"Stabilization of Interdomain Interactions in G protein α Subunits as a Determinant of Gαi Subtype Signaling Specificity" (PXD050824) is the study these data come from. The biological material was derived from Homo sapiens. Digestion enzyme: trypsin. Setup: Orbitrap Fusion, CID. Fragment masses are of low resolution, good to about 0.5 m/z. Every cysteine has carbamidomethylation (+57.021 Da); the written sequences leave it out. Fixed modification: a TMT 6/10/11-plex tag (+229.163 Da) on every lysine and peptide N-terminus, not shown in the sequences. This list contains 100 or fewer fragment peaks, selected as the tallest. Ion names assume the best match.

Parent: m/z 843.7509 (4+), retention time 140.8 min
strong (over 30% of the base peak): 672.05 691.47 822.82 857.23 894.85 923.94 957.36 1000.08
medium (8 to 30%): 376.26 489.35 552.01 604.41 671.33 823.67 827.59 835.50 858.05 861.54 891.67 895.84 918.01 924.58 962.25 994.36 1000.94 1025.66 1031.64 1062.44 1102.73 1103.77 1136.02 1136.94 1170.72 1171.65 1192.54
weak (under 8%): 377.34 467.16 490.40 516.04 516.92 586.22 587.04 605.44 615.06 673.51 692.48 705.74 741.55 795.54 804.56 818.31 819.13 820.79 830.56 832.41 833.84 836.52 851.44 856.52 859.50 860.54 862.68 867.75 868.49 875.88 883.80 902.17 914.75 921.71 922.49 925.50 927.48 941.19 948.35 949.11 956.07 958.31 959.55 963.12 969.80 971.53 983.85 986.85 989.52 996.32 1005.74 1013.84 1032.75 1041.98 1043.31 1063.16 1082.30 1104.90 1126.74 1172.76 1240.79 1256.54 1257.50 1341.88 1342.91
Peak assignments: y1 = 376.26, y2 = 489.35, y3 = 604.41, y4 = 691.47, y5 = 804.56, y6 = 861.54, y7 = 989.52, y8 = 1102.73, b5 = 835.50, b7 = 1031.64, b11(2+) = 822.82, b14(2+) = 957.36, b15(2+) = 1005.74, b16(2+) = 1062.44, b18(2+) = 1192.54, y8(2+) or b8(2+) = 552.01, y17(2+) or b17(2+) = 1136.02, y18(2+) or a9 = 1171.65, y1 iso1 = 377.34, y2 iso1 = 490.40, y3 iso1 = 605.44, y4 iso1 = 692.48, b5 iso1 = 836.52, y6 iso1 = 862.68, b7 iso1 = 1032.75
Rank 1: SEYLLPVAPSKPTAPIFLQGLSDLK (0.99)
Mods: only the fixed ones
Calculated monoisotopic mass: 3370.9725 Da
Mass error: +0.6 ppm
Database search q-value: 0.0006
From protein: Myosin light chain kinase, smooth muscle (MYLK, Q15746)
Taxon: Homo sapiens
Neutral mass: 3370.974 Da
Order not fixed by the main ion series: S1-L5, P6-V7, A8-K11, P12-A14